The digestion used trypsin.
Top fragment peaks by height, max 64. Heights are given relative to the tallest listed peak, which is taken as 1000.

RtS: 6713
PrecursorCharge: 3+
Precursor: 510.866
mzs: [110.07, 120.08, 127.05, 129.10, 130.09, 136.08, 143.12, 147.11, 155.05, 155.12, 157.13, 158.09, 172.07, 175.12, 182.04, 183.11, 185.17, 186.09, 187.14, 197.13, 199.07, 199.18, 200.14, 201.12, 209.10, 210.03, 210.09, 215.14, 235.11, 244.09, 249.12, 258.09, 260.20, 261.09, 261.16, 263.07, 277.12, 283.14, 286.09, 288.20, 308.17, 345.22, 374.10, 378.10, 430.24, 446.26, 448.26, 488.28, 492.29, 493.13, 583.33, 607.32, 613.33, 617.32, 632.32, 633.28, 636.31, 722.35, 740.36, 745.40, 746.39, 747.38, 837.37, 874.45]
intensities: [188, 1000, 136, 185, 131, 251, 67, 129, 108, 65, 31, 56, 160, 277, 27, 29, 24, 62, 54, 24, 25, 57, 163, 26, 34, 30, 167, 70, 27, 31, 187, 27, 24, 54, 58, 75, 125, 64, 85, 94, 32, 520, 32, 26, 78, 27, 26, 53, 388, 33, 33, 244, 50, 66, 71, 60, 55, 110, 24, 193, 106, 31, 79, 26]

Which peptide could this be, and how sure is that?
GNMEDM[Oxidation]DDDFGLR
Probability: 90%
Close rivals: GNM[Oxidation]EDMDDDFGLR (prob. 10%)
Same sequence; the site is what is uncertain.

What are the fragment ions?
120.08: Imm-F, 155.05: b2-NH3+, 158.09: y1-NH3+, 172.07: b2+, 175.12: y1+, 261.09: int(ME), 263.07: int(DM[Oxidation]), 286.09: b3-NH3+, 288.20: y2+, 345.22: y3+, 378.10: int(DM[Oxidation]D), 492.29: y4+, 493.13: int(DM[Oxidation]DD), 607.32: y5+, 722.35: y6+, 837.37: y7+

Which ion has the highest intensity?
m/z 120.08 is identified as Imm-F, representing the immonium ion of phenylalanine.

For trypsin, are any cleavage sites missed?
None.